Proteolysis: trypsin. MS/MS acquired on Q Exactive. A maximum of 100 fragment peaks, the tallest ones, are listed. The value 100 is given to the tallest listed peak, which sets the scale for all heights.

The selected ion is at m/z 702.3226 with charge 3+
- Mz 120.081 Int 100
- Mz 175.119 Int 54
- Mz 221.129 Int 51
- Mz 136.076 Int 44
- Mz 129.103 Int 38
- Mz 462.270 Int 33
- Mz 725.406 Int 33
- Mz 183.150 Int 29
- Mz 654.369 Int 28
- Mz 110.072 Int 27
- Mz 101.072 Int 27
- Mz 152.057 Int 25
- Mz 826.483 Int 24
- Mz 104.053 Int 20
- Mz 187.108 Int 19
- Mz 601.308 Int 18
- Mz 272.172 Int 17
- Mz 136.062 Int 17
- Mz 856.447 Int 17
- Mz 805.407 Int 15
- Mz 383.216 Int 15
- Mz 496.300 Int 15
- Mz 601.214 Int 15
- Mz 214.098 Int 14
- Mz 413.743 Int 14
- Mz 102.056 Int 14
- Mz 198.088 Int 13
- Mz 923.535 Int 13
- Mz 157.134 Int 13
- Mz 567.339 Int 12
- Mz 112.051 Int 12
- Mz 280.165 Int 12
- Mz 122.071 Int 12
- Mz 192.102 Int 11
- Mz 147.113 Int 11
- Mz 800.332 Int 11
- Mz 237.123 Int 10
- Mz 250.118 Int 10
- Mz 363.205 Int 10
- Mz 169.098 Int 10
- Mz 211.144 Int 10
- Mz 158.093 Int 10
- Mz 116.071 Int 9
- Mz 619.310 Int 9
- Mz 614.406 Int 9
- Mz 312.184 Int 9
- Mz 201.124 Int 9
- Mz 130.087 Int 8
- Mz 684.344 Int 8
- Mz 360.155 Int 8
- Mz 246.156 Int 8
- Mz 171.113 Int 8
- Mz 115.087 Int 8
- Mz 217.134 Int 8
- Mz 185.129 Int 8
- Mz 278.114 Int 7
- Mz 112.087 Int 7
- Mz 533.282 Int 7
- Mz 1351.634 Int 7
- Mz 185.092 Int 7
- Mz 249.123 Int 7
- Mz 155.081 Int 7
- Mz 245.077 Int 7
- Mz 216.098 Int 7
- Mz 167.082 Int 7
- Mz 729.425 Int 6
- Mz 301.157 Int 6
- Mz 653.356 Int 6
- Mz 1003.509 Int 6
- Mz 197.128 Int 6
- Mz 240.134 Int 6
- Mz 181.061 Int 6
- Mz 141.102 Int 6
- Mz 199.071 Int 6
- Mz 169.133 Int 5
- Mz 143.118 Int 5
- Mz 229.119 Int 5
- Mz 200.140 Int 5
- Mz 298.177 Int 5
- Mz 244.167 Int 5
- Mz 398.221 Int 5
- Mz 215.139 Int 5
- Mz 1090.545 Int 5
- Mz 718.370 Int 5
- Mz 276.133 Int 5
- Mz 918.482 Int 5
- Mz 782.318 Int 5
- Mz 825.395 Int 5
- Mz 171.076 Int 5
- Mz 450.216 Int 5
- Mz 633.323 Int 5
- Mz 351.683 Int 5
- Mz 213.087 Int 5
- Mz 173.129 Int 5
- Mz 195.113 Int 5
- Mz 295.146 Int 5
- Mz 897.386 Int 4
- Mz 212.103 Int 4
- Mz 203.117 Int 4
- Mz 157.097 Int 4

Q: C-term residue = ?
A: Arginine, R.

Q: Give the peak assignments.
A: 175.119 [y1], 383.216 [y3], 496.300 [y4], 567.339 [y5], 654.369 [y6], 725.406 [y7], 363.205 [y7²⁺], 856.447 [y8], 1003.509 [y9], 1090.545 [y10], 1351.634 [y13], 249.123 [b2], 158.093 [y1-NH3], 360.155 [b3-NH3], 221.129 [a2], 280.165 [internal PIS-H2O], 298.177 [internal PIS], 101.072 [imm. Q], 104.053 [imm. M], 110.072 [imm. H], 112.087 [imm. R-NH3], 120.081 [imm. F]

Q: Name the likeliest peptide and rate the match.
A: TFQS[Phospho]PISSSSFMASALAHR, probability 85%; other, probability 15%